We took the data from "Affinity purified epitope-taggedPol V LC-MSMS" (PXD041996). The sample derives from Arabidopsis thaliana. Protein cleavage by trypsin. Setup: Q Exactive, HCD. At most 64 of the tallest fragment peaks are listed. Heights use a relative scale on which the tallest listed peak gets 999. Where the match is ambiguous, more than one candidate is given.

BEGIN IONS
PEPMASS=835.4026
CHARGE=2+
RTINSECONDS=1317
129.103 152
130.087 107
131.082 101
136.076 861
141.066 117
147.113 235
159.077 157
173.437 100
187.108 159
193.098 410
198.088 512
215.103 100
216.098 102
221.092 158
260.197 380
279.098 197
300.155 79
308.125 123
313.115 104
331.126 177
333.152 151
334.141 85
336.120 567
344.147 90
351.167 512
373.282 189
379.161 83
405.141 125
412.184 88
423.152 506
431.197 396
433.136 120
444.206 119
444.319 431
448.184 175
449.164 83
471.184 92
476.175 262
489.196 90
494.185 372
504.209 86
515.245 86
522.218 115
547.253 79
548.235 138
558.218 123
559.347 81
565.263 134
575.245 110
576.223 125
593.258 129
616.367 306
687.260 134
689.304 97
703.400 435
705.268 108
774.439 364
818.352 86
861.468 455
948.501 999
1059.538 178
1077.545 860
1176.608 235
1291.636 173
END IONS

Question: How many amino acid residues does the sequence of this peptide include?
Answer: The peptide has 17 residues.

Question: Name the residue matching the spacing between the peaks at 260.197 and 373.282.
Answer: The match is leucine or isoleucine (L/I): gap 113.085, residue mass 113.084.

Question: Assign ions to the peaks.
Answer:
- y1+ +K, 147.113
- y2+ +L, 260.197
- y3+ +I, 373.282
- y4+ +A, 444.319
- y5+ +D, 559.347
- y6+ +G, 616.367
- y7+ +S, 703.400
- y8+ +A, 774.439
- y9+ +S, 861.468
- y10+ +S, 948.501
- y11+ +E, 1077.545
- y12+ +V, 1176.608
- y13+ +D, 1291.636
- b2+ +AS, 159.077
- b3+ +G, 216.098
- b4+ +Y, 379.161
- b5+ +D, 494.185
- b6+ +V, 593.258
- y1-H2O+, 129.103
- y1-NH3+, 130.087
- y11-H2O+, 1059.538
- b2-H2O+, 141.066
- b3-H2O+, 198.088
- b5-H2O+, 476.175
- b6-H2O+, 575.245
- a2+, 131.082
- a4+, 351.167
- a6+, 565.263
- DV-CO internal, 187.108
- GY-CO internal, 193.098
- DV internal, 215.103
- GY internal, 221.092
- YD internal, 279.098
- DAI internal, 300.155
- SGY internal, 308.125
- ASGD internal, 331.126
- GYD internal, 336.120
- DVE internal, 344.147
- SGYD internal, 423.152
- immonium Y, 136.076

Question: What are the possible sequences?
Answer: ASGYDVESSASGDAILK
P(correct): 0.99

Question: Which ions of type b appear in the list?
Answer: b2, b3, b4, b5 and b6.

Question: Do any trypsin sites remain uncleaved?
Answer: None were missed.

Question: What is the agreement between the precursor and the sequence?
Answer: Calculation gives m/z 835.3994, hence an error of +3.8 ppm.